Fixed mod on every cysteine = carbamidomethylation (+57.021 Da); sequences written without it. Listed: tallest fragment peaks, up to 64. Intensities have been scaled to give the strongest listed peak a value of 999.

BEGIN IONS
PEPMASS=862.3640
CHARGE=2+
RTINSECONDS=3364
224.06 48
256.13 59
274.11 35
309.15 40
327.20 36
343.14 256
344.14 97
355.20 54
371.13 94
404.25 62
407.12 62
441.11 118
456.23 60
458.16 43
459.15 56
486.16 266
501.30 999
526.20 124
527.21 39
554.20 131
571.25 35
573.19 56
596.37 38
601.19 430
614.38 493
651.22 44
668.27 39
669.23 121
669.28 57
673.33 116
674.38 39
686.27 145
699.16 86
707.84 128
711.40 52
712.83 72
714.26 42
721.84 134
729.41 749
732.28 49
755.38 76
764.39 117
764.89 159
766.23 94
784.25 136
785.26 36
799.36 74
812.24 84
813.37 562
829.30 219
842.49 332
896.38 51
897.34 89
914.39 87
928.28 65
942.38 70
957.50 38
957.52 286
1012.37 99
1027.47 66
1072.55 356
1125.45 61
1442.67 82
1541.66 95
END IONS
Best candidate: LS(ph)S(ph)GFDDIDLPSAVK (99%)
Theoretical neutral mass: 1722.7155 Da | Precursor error: -1.2 ppm | Explained intensity: 54% | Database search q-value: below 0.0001 | Protein match: Plakophilin-3 (PKP3, Q9Y446) | Position in protein: 312-326 | Protein's organism: Homo sapiens | Residues the ladder does not order: L1-F5, S12-K15
Annotated peaks:
mz,ion
256.13,internal PSA
355.20,internal PSAV
404.25,y(4)
501.30,y(5)
554.20,b(5)-H3PO4
596.37,y(6)-H2O
614.38,y(6)
669.23,b(6)-H3PO4
673.33,y(13)-H3PO4^2
711.40,y(7)-H2O
729.41,y(7)
784.25,b(7)-H3PO4
813.37,parent-H3PO4^2
842.49,y(8)
897.34,b(8)-H3PO4
957.52,y(9)
1012.37,b(9)-H3PO4
1072.55,y(10)
1125.45,b(10)-H3PO4

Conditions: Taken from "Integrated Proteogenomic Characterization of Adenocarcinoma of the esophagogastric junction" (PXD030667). The sample was taken from Homo sapiens. Enzyme: trypsin. The mass spectrometer was autoflex.